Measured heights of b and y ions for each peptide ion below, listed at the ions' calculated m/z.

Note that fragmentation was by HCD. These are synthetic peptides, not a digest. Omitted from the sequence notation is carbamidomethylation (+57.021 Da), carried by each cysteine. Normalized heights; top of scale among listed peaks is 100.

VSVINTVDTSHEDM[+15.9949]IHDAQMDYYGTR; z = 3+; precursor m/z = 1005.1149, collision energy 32
```text
175.119 <32> "y1"
187.108 <38> "b2"
286.176 <64> "b3"
399.260 <17> "b4"
659.315 <68> "y5"
678.786 <40> "y11 2+"
774.342 <26> "y6"
866.359 <19> "y14 2+"
905.382 <38> "y7"
999.409 <36> "y16 2+"
1033.441 <27> "y8"
1104.478 <63> "y9"
1150.963 <53> "y19 2+"
1200.497 <30> "y20 2+"
1219.505 <100> "y10"
1251.021 <47> "y21 2+"
1308.042 <56> "y22 2+"
1356.564 <64> "y11"
```

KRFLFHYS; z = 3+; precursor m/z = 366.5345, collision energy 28
```text
106.050 <18> "y1"
269.113 <29> "y2"
406.172 <7> "y3"
415.245 <100> "b6 2+"
485.251 <15> "y7 2+"
496.777 <11> "b7 2+"
553.241 <17> "y4"
692.424 <6> "b5"
```

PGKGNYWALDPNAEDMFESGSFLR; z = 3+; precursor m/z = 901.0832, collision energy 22
```text
175.119 <5> "y1"
435.271 <3> "y3"
471.738 <2> "y8 2+"
494.256 <3> "b9 2+"
522.303 <4> "y4"
551.769 <19> "b10 2+"
579.325 <12> "y5"
617.304 <6> "b6"
657.317 <3> "b12 2+"
666.357 <27> "y6"
692.836 <11> "b13 2+"
757.357 <16> "b14 2+"
795.400 <38> "y7"
800.359 <100> "y14 2+"
803.383 <10> "b7"
814.871 <28> "b15 2+"
857.872 <10> "y15 2+"
880.391 <21> "b16 2+"
914.415 <4> "y16 2+"
942.468 <33> "y8"
949.933 <6> "y17 2+"
953.925 <13> "b17 2+"
987.505 <15> "b9"
1018.446 <12> "b18 2+"
1073.508 <13> "y9"
1102.532 <49> "b10"
1188.535 <19> "y10"
1317.578 <14> "y11"
1388.615 <5> "y12"
1599.711 <4> "y14"
```

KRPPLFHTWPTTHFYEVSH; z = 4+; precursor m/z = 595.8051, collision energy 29
```text
156.077 <100> "y1"
243.109 <26> "y2"
285.203 <6> "b2"
342.177 <7> "y3"
370.234 <4> "b6 2+"
391.179 <4> "y6 2+"
438.764 <40> "b7 2+"
459.709 <15> "y7 2+"
471.220 <10> "y4"
489.288 <21> "b8 2+"
533.956 <19> "b13 3+"
547.920 <10> "y13 3+"
560.757 <4> "y9 2+"
582.327 <20> "b9 2+"
582.979 <12> "b14 3+"
592.393 <6> "b5"
596.943 <4> "y14 3+"
609.283 <44> "y10 2+"
634.283 <33> "y5"
637.334 <8> "b15 3+"
680.348 <21> "b16 3+"
681.378 <8> "b11 2+"
699.339 <9> "y17 3+"
702.323 <16> "y11 2+"
713.371 <8> "b17 3+"
731.901 <26> "b12 2+"
739.461 <16> "b6"
742.381 <10> "b18 3+"
751.373 <4> "y18 3+"
752.846 <13> "y12 2+"
781.352 <26> "y6"
800.431 <10> "b13 2+"
821.376 <6> "y13 2+"
876.520 <4> "b7"
918.410 <5> "y7"
1163.647 <3> "b9"
1217.559 <6> "y10"
```